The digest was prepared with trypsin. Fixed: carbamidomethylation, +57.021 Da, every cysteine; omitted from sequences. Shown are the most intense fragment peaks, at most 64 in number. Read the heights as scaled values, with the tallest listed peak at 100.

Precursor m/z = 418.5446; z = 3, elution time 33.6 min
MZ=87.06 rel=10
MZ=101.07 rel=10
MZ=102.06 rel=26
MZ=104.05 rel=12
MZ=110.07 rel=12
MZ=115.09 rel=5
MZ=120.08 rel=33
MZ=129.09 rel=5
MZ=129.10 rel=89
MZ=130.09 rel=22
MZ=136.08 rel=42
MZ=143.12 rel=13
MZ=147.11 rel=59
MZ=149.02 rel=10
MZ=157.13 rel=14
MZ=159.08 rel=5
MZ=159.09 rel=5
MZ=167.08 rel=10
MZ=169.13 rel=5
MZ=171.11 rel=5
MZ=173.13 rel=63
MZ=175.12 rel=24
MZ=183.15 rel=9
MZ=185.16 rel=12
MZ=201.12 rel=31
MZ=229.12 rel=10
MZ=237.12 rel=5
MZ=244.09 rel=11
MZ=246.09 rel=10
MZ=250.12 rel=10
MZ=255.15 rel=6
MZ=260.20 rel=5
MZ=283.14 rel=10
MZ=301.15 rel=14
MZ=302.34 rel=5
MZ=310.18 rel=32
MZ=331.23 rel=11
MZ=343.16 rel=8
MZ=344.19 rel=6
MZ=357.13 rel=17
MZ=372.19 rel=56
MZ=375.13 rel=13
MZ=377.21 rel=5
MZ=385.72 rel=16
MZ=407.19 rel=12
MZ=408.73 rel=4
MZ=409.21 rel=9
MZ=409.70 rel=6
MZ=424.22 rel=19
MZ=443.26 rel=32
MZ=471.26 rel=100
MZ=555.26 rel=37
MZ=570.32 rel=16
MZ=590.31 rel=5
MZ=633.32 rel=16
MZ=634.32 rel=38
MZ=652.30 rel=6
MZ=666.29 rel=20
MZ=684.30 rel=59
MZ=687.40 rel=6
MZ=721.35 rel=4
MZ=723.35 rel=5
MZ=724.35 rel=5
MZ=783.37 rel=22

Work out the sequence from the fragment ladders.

Given a precursor m/z of 418.5446 and a charge of 3+, the neutral mass equals 1252.612 Da.

Starting from water plus a proton (19.018), the y series reads from the C-terminus:
y1 147.11: +128.09 = K
y2 310.18: +163.07 = Y
y3 424.22: +114.04 = N
y4 555.26: +131.04 = M
y5 684.30: +129.04 = E
y6 783.37: +99.07 = V
The last y ion falls 470.25 short of MH+, which corresponds to a gap of unknown composition

b ions read from the N-terminal end; the starting point is a proton (1.007):
b ion 301.15: +300.14 = a gap of unknown composition
b ion 372.19: +71.04 = A
b ion 471.26: +99.07 = V
b ion 570.32: +99.06 = V

The steps fix <gap 300.14>AVVEMNYK, where a mass stands for residues that they leave open.

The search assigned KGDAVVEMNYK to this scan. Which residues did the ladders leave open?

300.14: KGD, 300.143 by calculation
Whole peptide: calculated 1252.612 Da, measured 1252.612.

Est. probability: 99%
Annotation: immonium N 87.06; immonium E 102.06; immonium M 104.05; y1-H2O 129.10; y1-NH3 130.09; immonium Y 136.08; AV-CO internal 143.12; y1 147.11; AV internal 171.11; VE-CO internal 201.12; VE internal 229.12; GDA internal 244.09; MN internal 246.09; b3-H2O 283.14; b3 301.15; y2 310.18; GDAV internal 343.16; a4 344.19; EMN-H2O internal 357.13; b4 372.19; EMN internal 375.13; y3-NH3 407.19; y3 424.22; a5 443.26; b5 471.26; y4 555.26; b6 570.32; y5-H2O 666.29; y5 684.30; y6 783.37